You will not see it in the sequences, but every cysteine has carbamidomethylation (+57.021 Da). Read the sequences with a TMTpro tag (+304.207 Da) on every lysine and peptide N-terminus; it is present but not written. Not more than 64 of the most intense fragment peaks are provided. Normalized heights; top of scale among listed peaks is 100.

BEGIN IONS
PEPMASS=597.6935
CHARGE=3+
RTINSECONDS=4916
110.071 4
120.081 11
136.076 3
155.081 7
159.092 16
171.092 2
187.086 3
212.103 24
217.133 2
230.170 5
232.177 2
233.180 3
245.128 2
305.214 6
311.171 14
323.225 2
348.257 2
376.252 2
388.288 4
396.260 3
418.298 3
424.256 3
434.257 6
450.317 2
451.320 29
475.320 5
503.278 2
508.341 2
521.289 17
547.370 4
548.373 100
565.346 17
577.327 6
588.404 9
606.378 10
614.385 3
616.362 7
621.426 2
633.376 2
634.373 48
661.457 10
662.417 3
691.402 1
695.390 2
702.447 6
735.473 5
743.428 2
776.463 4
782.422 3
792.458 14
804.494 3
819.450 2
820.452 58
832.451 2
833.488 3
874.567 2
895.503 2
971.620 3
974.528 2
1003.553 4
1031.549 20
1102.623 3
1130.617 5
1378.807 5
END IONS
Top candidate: ESIWPGGVLPK (confidence 0.99)
Molecular formula: C72[13C]14H137N15[15N]4O21
Calculated mass: 1790.0588 Da
Matched intensity: 74%
Bond coverage: 10 of 10
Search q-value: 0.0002
Source protein: Sorting nexin 19 (Snx19, D3ZXB9)
Neutral mass: 1790.059 Da
Order taken from the database: none
Peaks accounted for:
  451.320 y1 +K
  548.373 y2 +P
  661.457 y3 +L
  874.567 y6 +GGV
  971.620 y7 +P
  434.257 b1 +E
  521.289 b2 +S
  634.373 b3 +I
  820.452 b4 +W
  974.528 b6 +PG
  1031.549 b7 +G
  1130.617 b8 +V
  503.278 b2-H2O
  616.362 b3-H2O
  606.378 a3
  792.458 a4
  1003.553 a7
  1102.623 a8
  155.081 PG internal
  212.103 PGG internal
  311.171 PGGV internal
  424.256 PGGVL internal
  159.092 imm W
  305.214 tag ion
Probably mixed in: LLGNMIVIMM(+15.99)GHHLGK [z=4] - y2 508.341, b3 588.404, y3 621.426, b4 702.447, b5 833.488

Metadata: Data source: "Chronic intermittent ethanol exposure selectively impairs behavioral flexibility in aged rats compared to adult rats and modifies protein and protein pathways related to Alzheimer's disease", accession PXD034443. The origin of the sample is Rattus norvegicus. The sample: material: hippocampus; time: aged (70 weeks old at start); tmt mix: ethanol gavage and water gavage rats; fraction: 12. The proteins were cleaved with trypsin. Analysis was carried out on Q Exactive HF.